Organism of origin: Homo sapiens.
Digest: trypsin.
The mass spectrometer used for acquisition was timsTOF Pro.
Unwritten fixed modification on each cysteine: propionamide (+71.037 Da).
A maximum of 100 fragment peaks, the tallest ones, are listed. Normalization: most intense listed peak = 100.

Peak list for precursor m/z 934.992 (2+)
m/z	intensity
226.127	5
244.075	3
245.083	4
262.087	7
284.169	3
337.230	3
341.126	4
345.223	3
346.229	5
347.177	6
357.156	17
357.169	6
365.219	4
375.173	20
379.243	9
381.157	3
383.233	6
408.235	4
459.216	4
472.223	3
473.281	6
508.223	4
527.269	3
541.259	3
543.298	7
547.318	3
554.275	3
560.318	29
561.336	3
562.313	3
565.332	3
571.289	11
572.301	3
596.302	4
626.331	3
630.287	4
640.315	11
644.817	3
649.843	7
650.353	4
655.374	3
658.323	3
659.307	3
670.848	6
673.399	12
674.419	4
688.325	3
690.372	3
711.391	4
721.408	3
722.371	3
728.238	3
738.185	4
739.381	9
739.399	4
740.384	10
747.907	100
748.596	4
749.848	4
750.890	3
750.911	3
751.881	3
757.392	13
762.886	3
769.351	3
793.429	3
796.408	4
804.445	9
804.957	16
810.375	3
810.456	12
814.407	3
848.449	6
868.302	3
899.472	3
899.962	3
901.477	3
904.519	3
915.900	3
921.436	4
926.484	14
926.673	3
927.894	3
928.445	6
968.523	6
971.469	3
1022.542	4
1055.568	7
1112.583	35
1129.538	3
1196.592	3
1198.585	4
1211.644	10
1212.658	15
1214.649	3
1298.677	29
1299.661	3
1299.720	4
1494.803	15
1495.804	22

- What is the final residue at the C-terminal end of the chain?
  R, arginine.

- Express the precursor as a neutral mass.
  1867.969 Da; that is (m/z − 1.00728) times 2.

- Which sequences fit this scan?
  CSLPVSVGSSAHLSQGLR, 99%

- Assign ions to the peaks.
  244.08 is b2-H2O, 262.09 is b2, 345.22 is y3, 347.18 is a3, 357.16 is b3-H2O, 375.17 is b3, 472.22 is b4, 473.28 is y4, 543.30 is y5-NH3, 560.32 is y5, 571.29 is b5, 640.32 is b6-H2O, 649.84 is y13^2, 658.32 is b6, 673.40 is y6, 690.37 is y14-H2O^2, 739.38 is b7-H2O, 739.40 is y15-NH3^2, 747.91 is y15^2, 757.39 is b7, 762.89 is b15^2, 793.43 is y7-NH3, 796.41 is b8-H2O, 804.45 is y16^2, 810.46 is y7, 814.41 is b8, 926.48 is p-NH3^2, 968.52 is y9, 1055.57 is y10, 1112.58 is y11, 1196.59 is b12, 1211.64 is y12, 1298.68 is y13, 1494.80 is y15, 1495.80 is y15 iso1